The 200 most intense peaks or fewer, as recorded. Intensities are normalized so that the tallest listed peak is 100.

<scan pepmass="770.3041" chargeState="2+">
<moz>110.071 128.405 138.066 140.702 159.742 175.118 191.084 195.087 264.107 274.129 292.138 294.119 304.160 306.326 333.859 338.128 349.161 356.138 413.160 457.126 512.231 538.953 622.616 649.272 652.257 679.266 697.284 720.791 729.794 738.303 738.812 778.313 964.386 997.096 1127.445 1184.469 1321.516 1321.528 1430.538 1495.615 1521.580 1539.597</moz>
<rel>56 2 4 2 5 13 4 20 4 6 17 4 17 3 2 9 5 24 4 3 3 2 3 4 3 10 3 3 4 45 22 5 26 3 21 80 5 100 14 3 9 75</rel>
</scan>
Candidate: M[Oxidation]AHGYGEESEEER
Chance of being right: 0.99
Other possibilities: none found
Mods: oxidation on M1 | Share of listed intensity explained: 82% | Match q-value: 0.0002 | Taxon: Homo sapiens | Measured neutral mass: 1538.594 Da | Stretches of unproven order: M1-A2, G6-E7, S9-E11
What each peak is: 175.118 [y1]; 304.160 [y2]; 649.272 [y5]; 778.313 [y6]; 964.386 [y8]; 1127.445 [y9]; 1184.469 [y10]; 1321.528 [y11]; 356.138 [b3]; 413.160 [b4]; 652.257 [y11-18^2]; 292.138 [b3-64]; 338.128 [b3-18]; 349.161 [b4-64]; 191.084 [a2]; 738.303 [precursor-64^2]; 1539.597 [precursor]; 195.087 [internal HG]; 110.071 [imm. H]

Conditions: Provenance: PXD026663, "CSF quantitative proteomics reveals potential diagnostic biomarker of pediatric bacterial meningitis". Biological source: Homo sapiens. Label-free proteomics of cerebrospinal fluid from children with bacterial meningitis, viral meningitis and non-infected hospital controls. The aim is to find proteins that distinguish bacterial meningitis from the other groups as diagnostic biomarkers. Experimental condition: material: cerebrospinal fluid. Protease used: trypsin. The measurements were made on Q Exactive. Peaks come from MaxQuant's processed lists, in which most multiply charged fragments are given as 1+.